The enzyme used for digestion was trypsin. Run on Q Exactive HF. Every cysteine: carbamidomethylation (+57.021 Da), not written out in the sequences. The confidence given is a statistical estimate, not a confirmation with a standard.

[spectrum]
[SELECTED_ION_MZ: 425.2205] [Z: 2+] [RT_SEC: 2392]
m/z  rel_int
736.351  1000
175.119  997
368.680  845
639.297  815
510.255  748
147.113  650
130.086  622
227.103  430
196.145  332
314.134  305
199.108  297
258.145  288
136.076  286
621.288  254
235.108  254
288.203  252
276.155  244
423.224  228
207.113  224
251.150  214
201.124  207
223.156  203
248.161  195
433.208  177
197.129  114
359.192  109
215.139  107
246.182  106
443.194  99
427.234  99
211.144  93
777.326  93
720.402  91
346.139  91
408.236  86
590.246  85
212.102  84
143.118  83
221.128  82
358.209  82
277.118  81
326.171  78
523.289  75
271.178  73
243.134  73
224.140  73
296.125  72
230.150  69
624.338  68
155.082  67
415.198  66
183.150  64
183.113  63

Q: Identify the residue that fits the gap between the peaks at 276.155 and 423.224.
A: Subtraction gives 147.069, which matches the residue mass of phenylalanine (F) (147.068).

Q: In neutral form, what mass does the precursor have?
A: 848.426 Da, found by subtracting 1.00728 from the m/z and multiplying the difference by 2.

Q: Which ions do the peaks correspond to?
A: y1-NH3 (130.086), y1 (147.113), a2 (183.150), int PE-CO (199.108), int SF-CO (207.113), b2 (211.144), int PE (227.103), int SF (235.108), y2-H2O (258.145), y2 (276.155), int FE (277.118), int PES-H2O (296.125), int PES (314.134), y6 2+ (368.680), y3 (423.224), y4 (510.255), int PESFE (590.246), y5-H2O (621.288), y5 (639.297), y6 (736.351)

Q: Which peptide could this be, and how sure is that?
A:
1. LPESFEK (0.99)

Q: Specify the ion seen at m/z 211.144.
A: The ion b2 accounts for m/z 211.144: the first 2 residues (LP), charge 1+.